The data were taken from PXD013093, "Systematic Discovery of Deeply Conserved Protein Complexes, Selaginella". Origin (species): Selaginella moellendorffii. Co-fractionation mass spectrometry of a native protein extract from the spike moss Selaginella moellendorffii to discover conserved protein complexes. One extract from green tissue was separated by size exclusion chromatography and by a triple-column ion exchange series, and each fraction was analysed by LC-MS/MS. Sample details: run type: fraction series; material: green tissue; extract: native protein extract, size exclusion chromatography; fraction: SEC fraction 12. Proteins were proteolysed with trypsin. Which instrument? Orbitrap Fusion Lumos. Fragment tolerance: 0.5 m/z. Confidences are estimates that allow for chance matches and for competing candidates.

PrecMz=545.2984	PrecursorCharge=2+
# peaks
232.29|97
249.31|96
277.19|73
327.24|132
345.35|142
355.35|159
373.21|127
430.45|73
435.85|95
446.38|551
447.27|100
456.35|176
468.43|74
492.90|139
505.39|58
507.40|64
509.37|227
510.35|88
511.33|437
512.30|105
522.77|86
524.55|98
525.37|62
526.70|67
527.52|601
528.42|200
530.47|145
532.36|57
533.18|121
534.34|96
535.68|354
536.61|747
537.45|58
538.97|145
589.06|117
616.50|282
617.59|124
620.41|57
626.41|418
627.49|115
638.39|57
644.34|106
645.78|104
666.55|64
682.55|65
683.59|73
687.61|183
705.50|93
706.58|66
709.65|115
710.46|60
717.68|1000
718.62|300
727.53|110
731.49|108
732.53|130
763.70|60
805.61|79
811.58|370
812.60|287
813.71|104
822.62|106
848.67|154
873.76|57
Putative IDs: {"ESGVTAVTLGR": "high, 99%"}
Modified residues: none
Chemical formula: C45H80N14O17
Monoisotopic mass: 1088.5826 Da
Matched intensity: 44%
Bond coverage: 6 of 10
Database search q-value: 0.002
Measured neutral mass: 1088.582 Da
Fragment assignments:
- y7, 717.68
- prec-H2O²⁺, 536.61
- y4, 446.38
- b7-H2O, 626.41
- y7 isotope, 718.62
- y6, 616.50
- b5-H2O, 456.35
- b4-H2O, 355.35
- y3, 345.35
- y3-H2O, 327.24
- b4, 373.21
- y6 isotope, 617.59
- b7-H2O isotope, 627.49
- b8-H2O, 727.53
- b7, 644.34
- y4 isotope, 447.27
- y2, 232.29
- y9, 873.76